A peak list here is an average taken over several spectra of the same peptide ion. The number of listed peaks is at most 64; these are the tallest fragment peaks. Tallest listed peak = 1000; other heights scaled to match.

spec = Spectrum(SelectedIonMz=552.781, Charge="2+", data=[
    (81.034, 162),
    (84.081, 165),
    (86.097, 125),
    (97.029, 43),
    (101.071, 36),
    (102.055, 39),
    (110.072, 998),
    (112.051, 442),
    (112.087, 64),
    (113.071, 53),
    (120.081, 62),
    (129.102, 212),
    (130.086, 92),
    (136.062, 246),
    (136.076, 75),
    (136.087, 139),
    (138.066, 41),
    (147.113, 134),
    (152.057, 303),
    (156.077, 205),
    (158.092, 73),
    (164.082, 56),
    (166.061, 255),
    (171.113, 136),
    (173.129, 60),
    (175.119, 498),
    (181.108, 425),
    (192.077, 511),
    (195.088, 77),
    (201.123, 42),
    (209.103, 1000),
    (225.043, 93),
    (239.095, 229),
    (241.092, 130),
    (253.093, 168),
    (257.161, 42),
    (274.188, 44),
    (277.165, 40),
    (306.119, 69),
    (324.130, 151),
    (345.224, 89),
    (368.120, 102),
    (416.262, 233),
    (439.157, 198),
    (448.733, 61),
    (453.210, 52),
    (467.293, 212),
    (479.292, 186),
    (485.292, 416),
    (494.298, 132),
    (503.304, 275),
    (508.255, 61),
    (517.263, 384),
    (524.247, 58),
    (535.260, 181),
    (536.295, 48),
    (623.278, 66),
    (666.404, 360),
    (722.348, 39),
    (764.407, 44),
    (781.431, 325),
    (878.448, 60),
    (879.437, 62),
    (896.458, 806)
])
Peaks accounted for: y1 at 175.119; y2 at 274.188; y3 at 345.224; y4 at 416.262; y5 2+ at 277.165; y6 at 666.404; y7 at 781.431; y8 at 896.458; y8 2+ at 448.733; y9 2+ at 517.263; b2 at 209.103; b3 at 324.130; b4 at 439.157; y1-NH3 at 158.092; y2-NH3 at 257.161; y5-NH3 at 536.295; y7-NH3 at 764.407; y8-H2O at 878.448; y8-NH3 at 879.437; y9-H2O 2+ at 508.255; b3-H2O at 306.119; a2 at 181.108; internal-AV at 171.113; internal-HD at 253.093; internal-HDD at 368.120; imm(L/I) at 86.097; imm(H) at 110.072; imm(R-NH3) at 112.087
Proposed sequence: AHDDLHAAVR (confidence 0.99)
Calculated monoisotopic mass: 1103.5472 Da
Intensity explained: 55%
Bond coverage: 9 of 9
Order taken from the database: none

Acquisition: The sample was sourced from Escherichia coli. The experiment used HCD for fragmentation.